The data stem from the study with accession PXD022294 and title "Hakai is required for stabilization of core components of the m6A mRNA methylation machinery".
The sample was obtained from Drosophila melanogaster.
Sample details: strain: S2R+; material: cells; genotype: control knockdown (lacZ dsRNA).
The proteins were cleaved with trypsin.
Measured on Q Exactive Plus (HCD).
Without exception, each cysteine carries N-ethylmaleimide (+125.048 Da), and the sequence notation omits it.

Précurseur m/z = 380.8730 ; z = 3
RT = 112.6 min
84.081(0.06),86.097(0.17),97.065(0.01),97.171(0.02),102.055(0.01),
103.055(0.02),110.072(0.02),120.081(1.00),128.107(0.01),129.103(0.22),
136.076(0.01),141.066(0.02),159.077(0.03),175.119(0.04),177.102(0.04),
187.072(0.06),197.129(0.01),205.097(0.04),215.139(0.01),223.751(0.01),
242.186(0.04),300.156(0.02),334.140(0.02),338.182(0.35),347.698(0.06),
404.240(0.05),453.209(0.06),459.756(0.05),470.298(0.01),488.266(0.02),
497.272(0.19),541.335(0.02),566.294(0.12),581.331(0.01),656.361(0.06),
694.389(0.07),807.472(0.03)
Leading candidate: FGELKLDYR
Estimated confidence: almost certain, 99%
Modifications: none
Elemental formula: C53H81N13O15
Precursor mass error: -0.3 ppm
Share of listed intensity explained: 85%
Bonds covered: 8 of 8
Protein: dolichyl-diphosphooligosaccharide--protein glycotransferase (Stt3B, Q7KN63)
Organism: Drosophila melanogaster
Stretches of unproven order: none
Peak labels:
  120.081 F immonium
  338.182 y2
  497.272 y8++
  86.097 L/I immonium
  566.294 y4
  694.389 y5
  453.209 y3
  84.081 K-NH3 immonium
  187.072 int. GE
  347.698 y5++
  404.240 y6++
  459.756 y7-H2O++
  205.097 b2
  242.186 int. LK
  177.102 a2
  175.119 y1
  807.472 y6
  159.077 int. GE-CO
  488.266 y8-H2O++
  334.140 b3
  300.156 int. GEL
  102.055 E immonium
  470.298 int. LKLD
  136.076 Y immonium